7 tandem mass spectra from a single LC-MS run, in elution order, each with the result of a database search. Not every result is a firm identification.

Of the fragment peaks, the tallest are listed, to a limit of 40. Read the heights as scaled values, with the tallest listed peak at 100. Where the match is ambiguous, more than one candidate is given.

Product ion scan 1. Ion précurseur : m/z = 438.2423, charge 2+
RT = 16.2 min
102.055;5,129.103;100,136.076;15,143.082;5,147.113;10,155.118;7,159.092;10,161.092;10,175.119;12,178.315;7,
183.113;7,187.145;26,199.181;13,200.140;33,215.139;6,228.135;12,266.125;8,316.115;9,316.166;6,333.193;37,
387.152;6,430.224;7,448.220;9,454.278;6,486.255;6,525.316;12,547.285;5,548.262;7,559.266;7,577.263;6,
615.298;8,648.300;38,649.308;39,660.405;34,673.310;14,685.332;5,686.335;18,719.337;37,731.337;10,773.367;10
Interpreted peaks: y1 (175.119), a2 (199.181), y4-NH3++ (266.125), y4 (548.262), y5 (649.308)
Rank 1: LLTC(cam)VNR, more likely than not, 65%

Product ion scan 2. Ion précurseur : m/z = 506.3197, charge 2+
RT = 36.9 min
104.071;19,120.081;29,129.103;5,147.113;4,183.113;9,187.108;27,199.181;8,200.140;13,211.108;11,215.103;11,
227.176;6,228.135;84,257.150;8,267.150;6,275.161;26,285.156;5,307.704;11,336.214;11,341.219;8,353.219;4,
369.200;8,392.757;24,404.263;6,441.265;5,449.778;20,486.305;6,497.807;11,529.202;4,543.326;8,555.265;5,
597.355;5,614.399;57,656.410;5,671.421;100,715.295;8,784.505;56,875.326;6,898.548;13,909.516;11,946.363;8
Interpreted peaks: y1-H2O (129.103), y1 (147.113), a2 (200.140), b2-NH3 (211.108), b2 (228.135), internal NLG (285.156), y5++ (307.704), y6++ (336.214), b3 (341.219), y7++ (392.757), y3 (404.263), y8-NH3++ (441.265), y8++ (449.778), parent-NH3++ (497.807), y5 (614.399), y6 (671.421), y7 (784.505), y8 (898.548)
Rank 1: LNLGPITRK, almost certain, 99%
Elemental formula: C45H82N14O12; Mass error: +1.2 ppm; Species: Homo sapiens

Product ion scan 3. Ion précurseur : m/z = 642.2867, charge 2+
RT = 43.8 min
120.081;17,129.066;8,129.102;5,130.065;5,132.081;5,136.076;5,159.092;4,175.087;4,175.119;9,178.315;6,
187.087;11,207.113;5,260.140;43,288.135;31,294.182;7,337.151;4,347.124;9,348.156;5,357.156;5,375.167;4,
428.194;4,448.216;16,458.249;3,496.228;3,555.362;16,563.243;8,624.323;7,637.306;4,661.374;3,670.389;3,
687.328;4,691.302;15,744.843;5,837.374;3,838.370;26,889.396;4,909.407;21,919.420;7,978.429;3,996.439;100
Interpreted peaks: imm F (120.081), imm W (159.092), y1 (175.119), a2 (260.140), b2 (288.135), y6-H2O++ (337.151), b3-H2O (357.156), b3 (375.167), b4-H2O (428.194), y4 (448.216), y5 (563.243), y6 (691.302), y7 (838.370), y8 (909.407), y9-H2O (978.429), y9 (996.439)
Rank 1: TWSAFQN(deam)GTDR, almost certain, 99%
Elemental formula: C55H78N16O20; Mass error: +0.8 ppm; Species: Homo sapiens

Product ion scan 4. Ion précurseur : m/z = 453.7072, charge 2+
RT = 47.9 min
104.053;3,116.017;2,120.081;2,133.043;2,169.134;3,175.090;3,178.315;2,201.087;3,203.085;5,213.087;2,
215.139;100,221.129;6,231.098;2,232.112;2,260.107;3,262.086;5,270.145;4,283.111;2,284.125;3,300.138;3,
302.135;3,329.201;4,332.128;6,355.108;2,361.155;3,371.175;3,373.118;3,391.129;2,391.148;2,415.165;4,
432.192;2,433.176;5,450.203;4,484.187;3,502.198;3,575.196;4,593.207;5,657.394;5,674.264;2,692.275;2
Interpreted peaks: imm M (104.053), imm C(cam) (133.043), a2 (175.090), internal AE (201.087), b2 (203.085), internal ET-H2O (213.087), y2 (215.139), internal ET (231.098), internal C(cam)V-CO (232.112), internal C(cam)V (260.107), internal TC(cam) (262.086), internal AET-H2O (284.125), internal AET (302.135), b3 (332.128), internal TC(cam)V (361.155), internal ETC(cam)-H2O (373.118), internal ETC(cam) (391.129), b4-H2O (415.165), b4 (433.176), b5-H2O (575.196), b5 (593.207), b6-H2O (674.264), b6 (692.275)
Rank 1: MAETC(cam)VPV, almost certain, 98%
Elemental formula: C37H63N9O13S2; Mass error: +1.3 ppm; Species: Homo sapiens

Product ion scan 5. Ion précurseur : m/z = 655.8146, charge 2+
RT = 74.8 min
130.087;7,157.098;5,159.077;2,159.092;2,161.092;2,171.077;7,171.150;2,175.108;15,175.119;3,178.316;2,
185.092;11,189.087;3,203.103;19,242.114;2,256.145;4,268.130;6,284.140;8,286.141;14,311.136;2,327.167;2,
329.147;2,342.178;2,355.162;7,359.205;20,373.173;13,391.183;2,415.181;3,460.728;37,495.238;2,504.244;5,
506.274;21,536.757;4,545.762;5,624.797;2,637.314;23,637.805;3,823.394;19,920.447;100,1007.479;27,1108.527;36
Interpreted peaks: imm W (159.092), internal TS-CO (161.092), internal TS-H2O (171.077), a2 (175.108), y1 (175.119), b2-H2O (185.092), internal TS (189.087), b2 (203.103), internal PW-CO (256.145), internal PW (284.140), b3-H2O (286.141), y3-NH3 (342.178), y3 (359.205), b4-H2O (373.173), b4 (391.183), internal PWM (415.181), y7++ (460.728), y8-H2O++ (495.238), y8++ (504.244), y4 (506.274), y9-H2O++ (545.762), y5 (637.314), y6 (823.394), y7 (920.447), y8 (1007.479), y9 (1108.527)
Rank 1: TTTSPWMFPSR, almost certain, 99%
Elemental formula: C59H87N15O17S; Mass error: +1.6 ppm; Species: Homo sapiens

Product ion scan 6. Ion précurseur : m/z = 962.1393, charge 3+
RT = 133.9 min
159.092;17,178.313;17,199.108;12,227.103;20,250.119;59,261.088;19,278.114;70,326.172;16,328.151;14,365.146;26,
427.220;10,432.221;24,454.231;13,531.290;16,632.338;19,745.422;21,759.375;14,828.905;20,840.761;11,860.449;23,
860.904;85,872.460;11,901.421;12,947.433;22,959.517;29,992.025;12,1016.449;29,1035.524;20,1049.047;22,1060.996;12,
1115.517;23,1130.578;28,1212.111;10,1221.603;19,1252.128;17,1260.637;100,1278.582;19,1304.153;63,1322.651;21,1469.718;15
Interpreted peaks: a2 (250.119), b2-NH3 (261.088), b2 (278.114), b3 (365.146), y4 (432.221), internal D(-h2o)DLK (454.231), y5 (531.290), y6 (632.338), y7 (745.422), y22+++ (840.761), y8 (860.449), y9 (959.517), y18++ (992.025), y19++ (1049.047), y20++ (1130.578), y21++ (1212.111), y22-NH3++ (1252.128), y22++ (1260.637), y23++ (1304.153)
Rank 1: NYSPYYNTID(-h2o)DLKDQIVDLTVGNNK, less likely, 25%; or NYSPYYNTIDD(-h2o)LKDQIVDLTVGNNK, less likely, 25%; or NYSPYYNTIDDLKD(-h2o)QIVDLTVGNNK, less likely, 25%; or NYSPYYNT(-h2o)IDDLKDQIVDLTVGNNK, less likely, 5%
Species: Homo sapiens

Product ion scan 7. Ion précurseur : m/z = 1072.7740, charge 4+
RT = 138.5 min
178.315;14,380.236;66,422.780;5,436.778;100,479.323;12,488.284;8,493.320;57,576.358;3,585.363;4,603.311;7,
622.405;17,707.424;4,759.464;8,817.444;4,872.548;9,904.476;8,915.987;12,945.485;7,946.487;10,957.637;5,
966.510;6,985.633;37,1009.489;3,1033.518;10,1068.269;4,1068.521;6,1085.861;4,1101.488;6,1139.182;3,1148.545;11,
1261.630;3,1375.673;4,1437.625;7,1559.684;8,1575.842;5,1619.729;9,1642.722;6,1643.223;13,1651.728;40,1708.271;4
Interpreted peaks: b7++ (380.236), b8++ (436.778), y4 (488.284), b9++ (493.320), b11-H2O++ (576.358), b11++ (585.363), y5 (603.311), b6 (622.405), b13++ (707.424), b7 (759.464), y7 (817.444), b8 (872.548), y8 (904.476), a9 (957.637), b9 (985.633), b26+++ (1009.489), y9 (1033.518), parent-NH3++++ (1068.269), parent-NH3++++ iso1 (1068.521), y28+++ (1101.488), y29+++ (1139.182), y10 (1148.545), y11 (1261.630), y12 (1375.673), y24++ (1437.625), y26++ (1559.684), y28-CH4SO++ (1619.729), y28-H2O++ (1642.722), y28-NH3++ (1643.223), y28++ (1651.728), y29++ (1708.271)
Rank 1: RGVPVLHLIPSPFPEVWHTM(ox)DDNEENLDESTIDNLNK selected as M+1, more likely than not, 75%; or RGVPVLHLIPSPFPEVW(ox)HTMDDNEENLDESTIDNLNK selected as M+1, less likely, 5%; or RGVPVLHLIPSPFP(ox)EVWHTMDDNEENLDESTIDNLNK selected as M+1, less likely, 5%
Species: Homo sapiens

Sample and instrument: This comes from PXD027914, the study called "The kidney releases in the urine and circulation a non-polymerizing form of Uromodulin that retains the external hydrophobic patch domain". Sample organism: Homo sapiens. The sample: method: Orbitrap Fusion Lumos, trypsin digest, EThcD. The peptides result from digestion with trypsin. Fragmentation technique: HCD.